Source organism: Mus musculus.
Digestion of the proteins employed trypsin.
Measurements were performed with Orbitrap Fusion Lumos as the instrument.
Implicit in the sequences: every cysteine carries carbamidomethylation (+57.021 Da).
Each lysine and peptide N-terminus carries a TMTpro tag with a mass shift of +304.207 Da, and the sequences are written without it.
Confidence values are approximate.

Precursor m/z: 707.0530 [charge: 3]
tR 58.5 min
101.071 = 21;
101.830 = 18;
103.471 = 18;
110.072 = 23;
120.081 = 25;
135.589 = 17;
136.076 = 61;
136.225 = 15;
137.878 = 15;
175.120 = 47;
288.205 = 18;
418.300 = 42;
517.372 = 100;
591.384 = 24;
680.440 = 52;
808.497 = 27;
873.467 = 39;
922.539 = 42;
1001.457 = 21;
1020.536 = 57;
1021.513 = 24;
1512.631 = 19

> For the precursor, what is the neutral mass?
First m/z − 1.00728, then × 3: 2118.137 Da.

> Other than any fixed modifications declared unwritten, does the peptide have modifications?
Yes. Reportable: oxidation on M10.

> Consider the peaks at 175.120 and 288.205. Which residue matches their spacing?
The two peaks differ by 113.085; this matches leucine or isoleucine (L/I), residue mass 113.084.

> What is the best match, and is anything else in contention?
LVYQNIFTAM(ox)QAMIR, highly likely, 85% / LVYQNIFTAMQAM(ox)IR, less likely, 15%
These differ only in where the modification sits.

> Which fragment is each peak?
175.120 y1 +R | 288.205 y2 +I | 418.300 b1 +L | 517.372 b2 +V | 680.440 b3 +Y | 808.497 b4 +Q | 922.539 b5 +N | 873.467 y8-CH4SO | 1020.536 y9-CH4SO | 101.071 Imm-Q | 120.081 Imm-F | 136.076 Imm-Y

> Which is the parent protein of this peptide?
Guanine nucleotide-binding protein subunit alpha-14 (Gna14, P30677), residues 74 to 88 (shared; other genes: 1).

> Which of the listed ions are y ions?
y1 and y2.

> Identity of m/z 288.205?
m/z 288.205, ion y2, the last 2 residues (IR), charge 1+.

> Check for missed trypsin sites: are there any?
No missed cleavages.